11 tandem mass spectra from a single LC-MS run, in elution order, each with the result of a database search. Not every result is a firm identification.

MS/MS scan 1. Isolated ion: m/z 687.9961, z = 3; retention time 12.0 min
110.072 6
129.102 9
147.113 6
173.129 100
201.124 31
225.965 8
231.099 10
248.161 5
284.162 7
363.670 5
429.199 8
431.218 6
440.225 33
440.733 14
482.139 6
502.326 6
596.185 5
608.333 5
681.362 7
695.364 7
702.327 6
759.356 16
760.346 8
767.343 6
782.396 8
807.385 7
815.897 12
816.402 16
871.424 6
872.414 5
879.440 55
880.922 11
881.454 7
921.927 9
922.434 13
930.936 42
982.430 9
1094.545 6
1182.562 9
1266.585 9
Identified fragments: 147.113 = y1 +K, 248.161 = y2 +T, 608.333 = y6, 695.364 = y7 +S, 782.396 = y8 +S, 879.440 = y9 +P, 440.225 = y9(2+), 1094.545 = y11 +SQ, 1266.585 = y13 +GD, 702.327 = y14(2+) +H, 759.356 = y16(2+) +GG, 815.897 = y17(2+) +L, 930.936 = y19(2+) +TE, 201.124 = b2 +SI, 431.218 = b4 +TE, 1182.562 = b12, 129.102 = y1-18, 807.385 = y17-17(2+), 871.424 = y18-18(2+), 921.927 = y19-18(2+), 922.434 = y19-17(2+), 284.162 = b3-18, 173.129 = a2, 231.099 = internal TE, 110.072 = Imm-H, 816.402 = y17(2+) isotope
First choice: SITELGGHGDSQPSSSSVSTK as its M+1 isotope
Confidence in the match: near certain, 99%

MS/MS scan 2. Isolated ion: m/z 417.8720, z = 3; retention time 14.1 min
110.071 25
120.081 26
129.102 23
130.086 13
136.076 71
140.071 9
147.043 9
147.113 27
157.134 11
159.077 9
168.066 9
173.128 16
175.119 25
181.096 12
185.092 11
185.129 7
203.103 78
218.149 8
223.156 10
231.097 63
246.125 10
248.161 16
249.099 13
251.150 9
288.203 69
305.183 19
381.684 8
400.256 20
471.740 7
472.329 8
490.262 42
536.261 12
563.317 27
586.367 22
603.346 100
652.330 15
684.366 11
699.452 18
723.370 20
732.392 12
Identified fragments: 147.113 = y1 +K, 218.149 = y2 +A, 684.366 = y6, 129.102 = y1-18, 130.086 = y1-17, 471.740 = y8-18(2+), 536.261 = y9-17(2+), 110.071 = Imm-H, 120.081 = Imm-F, 136.076 = Imm-Y
First choice: YQEFTDHLAK
Confidence in the match: likely, 65%
Other possibilities: something else - long shot, 35%

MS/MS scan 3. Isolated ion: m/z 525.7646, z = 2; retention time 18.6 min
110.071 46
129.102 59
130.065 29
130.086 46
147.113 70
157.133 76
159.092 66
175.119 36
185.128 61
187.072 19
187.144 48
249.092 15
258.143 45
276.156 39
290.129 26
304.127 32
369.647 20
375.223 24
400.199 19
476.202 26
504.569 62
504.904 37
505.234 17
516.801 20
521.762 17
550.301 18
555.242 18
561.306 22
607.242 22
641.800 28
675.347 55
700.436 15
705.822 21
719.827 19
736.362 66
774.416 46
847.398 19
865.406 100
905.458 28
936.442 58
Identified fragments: 175.119 = y1 +R, 550.301 = y4 +EFV, 736.362 = y6 +GE, 865.406 = y7 +E, 936.442 = y8 +A, 185.128 = b2 +LA, 847.398 = y7-18, 157.133 = a2
First choice: LAEGEEFVR as its M+1 isotope
Confidence in the match: very likely, 90%

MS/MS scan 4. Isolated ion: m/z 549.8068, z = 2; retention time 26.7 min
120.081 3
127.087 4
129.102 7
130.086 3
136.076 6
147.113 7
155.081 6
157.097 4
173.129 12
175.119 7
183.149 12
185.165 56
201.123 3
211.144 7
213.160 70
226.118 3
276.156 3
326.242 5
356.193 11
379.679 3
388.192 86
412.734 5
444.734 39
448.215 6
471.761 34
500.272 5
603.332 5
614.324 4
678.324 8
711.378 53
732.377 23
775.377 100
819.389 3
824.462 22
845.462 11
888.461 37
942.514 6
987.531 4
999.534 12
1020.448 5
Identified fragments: 147.113 = y1 +K, 276.156 = y2 +E, 603.332 = y5 +EVV, 732.377 = y6 +E, 845.462 = y7 +I, 942.514 = y8 +P, 471.761 = y8(2+), 999.534 = y9 +G, 500.272 = y9(2+), 157.097 = b2 +VG, 130.086 = y1-17, 129.102 = a2
First choice: VGPIEEVVEK
Confidence in the match: near certain, 99%

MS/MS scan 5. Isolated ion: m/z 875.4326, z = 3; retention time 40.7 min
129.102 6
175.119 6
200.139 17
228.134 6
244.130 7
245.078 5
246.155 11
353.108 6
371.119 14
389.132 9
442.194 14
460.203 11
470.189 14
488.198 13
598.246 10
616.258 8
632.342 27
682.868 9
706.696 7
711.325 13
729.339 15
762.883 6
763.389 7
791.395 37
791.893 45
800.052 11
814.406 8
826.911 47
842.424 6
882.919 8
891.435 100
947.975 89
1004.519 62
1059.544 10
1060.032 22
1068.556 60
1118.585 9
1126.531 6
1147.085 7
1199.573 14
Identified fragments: 175.119 = y1 +R, 246.155 = y2 +A, 814.406 = y8, 632.342 = y12(2+), 682.868 = y13(2+) +T, 762.883 = y14(2+) +C(+57.02), 791.395 = y15(2+) +G, 826.911 = y16(2+) +A, 891.435 = y17(2+) +E, 947.975 = y18(2+) +I, 1004.519 = y19(2+) +L, 1068.556 = y20(2+) +Q, 245.078 = b2 +ED, 389.132 = b4 +SG, 488.198 = b5 +V, 616.258 = b6 +Q, 729.339 = b7 +L, 842.424 = b8 +I, 882.919 = y17-17(2+), 1059.544 = y20-18(2+), 1060.032 = y20-17(2+), 371.119 = b4-18, 470.189 = b5-18, 598.246 = b6-18, 711.325 = b7-18, 460.203 = a5, 200.139 = internal VQ-28, 228.134 = internal VQ, 244.130 = internal SGV, 763.389 = y14(2+) isotope, 791.893 = y15(2+) isotope
First choice: EDSGVQLIEAGC(+57.02)TPPVRPPSASEAR as its M+1 isotope
Confidence in the match: near certain, 99%

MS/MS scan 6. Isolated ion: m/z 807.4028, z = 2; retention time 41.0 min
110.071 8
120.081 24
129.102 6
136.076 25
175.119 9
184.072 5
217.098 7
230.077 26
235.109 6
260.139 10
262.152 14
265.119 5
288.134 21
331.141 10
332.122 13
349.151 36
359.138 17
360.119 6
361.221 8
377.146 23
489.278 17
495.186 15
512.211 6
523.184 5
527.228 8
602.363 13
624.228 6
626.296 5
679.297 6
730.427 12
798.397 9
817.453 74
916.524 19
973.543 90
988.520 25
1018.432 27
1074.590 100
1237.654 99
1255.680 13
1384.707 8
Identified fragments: 175.119 = y1 +R, 262.152 = y2 +S, 361.221 = y3 +V, 489.278 = y4 +Q, 602.363 = y5 +I, 730.427 = y6 +Q, 817.453 = y7 +S, 916.524 = y8 +V, 973.543 = y9 +G, 1074.590 = y10 +T, 1237.654 = y11 +Y, 230.077 = b2 +NN(+0.98), 377.146 = b3 +F, 359.138 = b3-18, 360.119 = b3-17, 523.184 = b4-17, 624.228 = b5-17, 349.151 = a3, 798.397 = parent-18(2+), 265.119 = internal YT, 120.081 = Imm-F, 136.076 = Imm-Y
First choice: NN(+0.98)FYTGVSQIQVSR
Confidence in the match: very likely, 90%
Other possibilities: N(+0.98)NFYTGVSQIQVSR - long shot, 10%
Too few site-determining ions to place the modification firmly.

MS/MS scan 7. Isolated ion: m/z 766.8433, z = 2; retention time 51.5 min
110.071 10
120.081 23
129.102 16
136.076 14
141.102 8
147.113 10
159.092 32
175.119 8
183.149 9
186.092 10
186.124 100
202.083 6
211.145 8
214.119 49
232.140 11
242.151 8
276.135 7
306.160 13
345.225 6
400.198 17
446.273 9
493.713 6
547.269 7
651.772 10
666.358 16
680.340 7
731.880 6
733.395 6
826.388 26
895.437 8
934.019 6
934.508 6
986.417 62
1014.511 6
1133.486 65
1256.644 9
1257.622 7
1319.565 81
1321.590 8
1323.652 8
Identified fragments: 175.119 = y1 +R, 232.140 = y2 +G, 345.225 = y3 +L, 446.273 = y4 +T, 666.358 = y6 +GY, 826.388 = y7 +C(+57.02), 986.417 = y8 +C(+57.02), 493.713 = y8(2+), 1133.486 = y9 +F, 1319.565 = y10 +W, 214.119 = b2 +(+57.02)-GV, 400.198 = b3 +W, 547.269 = b4 +F, 651.772 = y10-17(2+), 186.124 = a2, 120.081 = Imm-F, 136.076 = Imm-Y, 159.092 = Imm-W
First choice: (+57.02)-GVWFC(+57.02)C(+57.02)GYTLGR
Confidence in the match: likely, 70%
Other possibilities: something else - long shot, 30%

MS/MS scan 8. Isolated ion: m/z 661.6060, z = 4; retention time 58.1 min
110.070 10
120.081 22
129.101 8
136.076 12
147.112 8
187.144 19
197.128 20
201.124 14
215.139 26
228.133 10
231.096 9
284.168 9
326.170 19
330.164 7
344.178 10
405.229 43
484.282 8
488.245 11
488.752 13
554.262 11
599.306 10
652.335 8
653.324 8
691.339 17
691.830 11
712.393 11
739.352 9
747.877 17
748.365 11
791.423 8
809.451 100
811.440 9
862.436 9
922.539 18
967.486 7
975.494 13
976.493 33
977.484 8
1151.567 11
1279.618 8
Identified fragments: 147.112 = y1 +K, 284.168 = y2 +H, 484.282 = y4 +SI, 599.306 = y5 +D, 712.393 = y6 +L, 809.451 = y7 +P, 405.229 = y7(2+), 922.539 = y8 +L, 215.139 = b2 +IT, 344.178 = b3 +E, 691.339 = b13(2+), 747.877 = b14(2+) +I, 129.101 = y1-18, 197.128 = b2-18, 326.170 = b3-18, 739.352 = b14-17(2+), 187.144 = a2, 201.124 = internal SI, 228.133 = internal VQ, 231.096 = internal TE, 330.164 = internal TEV, 110.070 = Imm-H
First choice: ITEVN(+0.98)ENSSVHGLIVQLPLDSIHK
Confidence in the match: toss-up, 40%
Other possibilities: ITEVNEN(+0.98)SSVHGLIVQLPLDSIHK - toss-up, 40%; something else - long shot, 20%
Too few site-determining ions to place the modification firmly.

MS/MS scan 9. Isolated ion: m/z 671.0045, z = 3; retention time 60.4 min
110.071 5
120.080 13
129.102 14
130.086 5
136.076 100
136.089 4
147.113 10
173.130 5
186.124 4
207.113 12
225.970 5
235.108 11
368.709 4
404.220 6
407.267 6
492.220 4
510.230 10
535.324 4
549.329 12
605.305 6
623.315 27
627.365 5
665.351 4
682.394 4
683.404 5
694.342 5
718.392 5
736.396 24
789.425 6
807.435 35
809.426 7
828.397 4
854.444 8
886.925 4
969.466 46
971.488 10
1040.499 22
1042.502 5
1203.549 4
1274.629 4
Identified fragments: 147.113 = y1 +K, 407.267 = y3 +FI, 535.324 = y4 +Q, 682.394 = y5 +F, 854.444 = y7 +GD, 969.466 = y8 +N(+0.98), 1040.499 = y9 +A, 1203.549 = y10 +Y, 1274.629 = y11 +A, 694.342 = y12(2+) +L, 510.230 = b5, 623.315 = b6 +L, 736.396 = b7 +L, 368.709 = b7(2+), 807.435 = b8 +A, 404.220 = b8(2+), 129.102 = y1-18, 130.086 = y1-17, 492.220 = b5-18, 605.305 = b6-18, 718.392 = b7-18, 789.425 = b8-18, 207.113 = internal AY-28, 235.108 = internal AY, 110.071 = Imm-H, 120.080 = Imm-F, 136.076 = Imm-Y
First choice: EHTAALLAYAN(+0.98)GDFQFIK as its M+1 isotope
Confidence in the match: very likely, 90%

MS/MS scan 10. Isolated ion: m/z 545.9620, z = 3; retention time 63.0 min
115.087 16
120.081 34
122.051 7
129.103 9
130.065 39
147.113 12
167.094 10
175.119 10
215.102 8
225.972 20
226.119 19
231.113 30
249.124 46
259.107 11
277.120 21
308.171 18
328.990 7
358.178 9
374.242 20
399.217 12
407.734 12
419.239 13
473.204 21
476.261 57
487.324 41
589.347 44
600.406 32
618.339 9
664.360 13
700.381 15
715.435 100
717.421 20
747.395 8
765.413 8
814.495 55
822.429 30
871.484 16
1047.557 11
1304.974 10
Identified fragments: 175.119 = y1 +R, 419.239 = y3 +PF, 476.261 = y4 +G, 589.347 = y5 +I, 407.734 = y7(2+) +PQ, 871.484 = y8 +G, 308.171 = b2 +H(+57.02)L, 664.360 = b5 +LGW, 765.413 = b6 +T, 822.429 = b7 +G, 1047.557 = b9 +PQ, 700.381 = y6-17, 399.217 = y7-17(2+), 747.395 = b6-18, 167.094 = a1, 120.081 = Imm-F
First choice: H(+57.02)LLGWTGPQIGPFR
Confidence in the match: toss-up, 40%
Other possibilities: (+57.02)-HLLGWTGPQIGPFR - long shot, 30%; something else - long shot, 30%
Too few site-determining ions to place the modification firmly.

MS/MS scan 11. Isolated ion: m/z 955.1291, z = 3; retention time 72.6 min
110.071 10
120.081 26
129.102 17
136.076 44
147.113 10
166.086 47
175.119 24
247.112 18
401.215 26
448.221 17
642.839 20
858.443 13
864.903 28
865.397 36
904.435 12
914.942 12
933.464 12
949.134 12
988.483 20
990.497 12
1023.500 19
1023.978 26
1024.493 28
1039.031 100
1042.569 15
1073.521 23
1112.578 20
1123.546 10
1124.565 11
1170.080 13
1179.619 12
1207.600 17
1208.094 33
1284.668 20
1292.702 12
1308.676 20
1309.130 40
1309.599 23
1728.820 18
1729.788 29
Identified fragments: 175.119 = y1 +R, 401.215 = y3 +PE, 858.443 = y7, 1042.569 = y9 +AL, 1179.619 = y10 +H, 1292.702 = y11 +L, 990.497 = y18(2+), 1039.031 = y19(2+) +P, 1112.578 = y20(2+) +F, 1170.080 = y21(2+) +D, 247.112 = b2 +VM(+15.99), 110.071 = Imm-H, 120.081 = Imm-F, 136.076 = Imm-Y
First choice: VM(+15.99)GGYDFPGSNSNIDLHALTGWIPER as its M+1 isotope
Confidence in the match: very likely, 90%

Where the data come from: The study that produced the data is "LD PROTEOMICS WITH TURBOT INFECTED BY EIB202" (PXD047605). The origin of the sample is Scophthalmus maximus. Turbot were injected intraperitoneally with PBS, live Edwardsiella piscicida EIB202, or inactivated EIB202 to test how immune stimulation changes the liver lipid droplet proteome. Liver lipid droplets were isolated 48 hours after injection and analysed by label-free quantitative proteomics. Cleaved with trypsin. MS instrument: Q Exactive HF | fragmentation: HCD.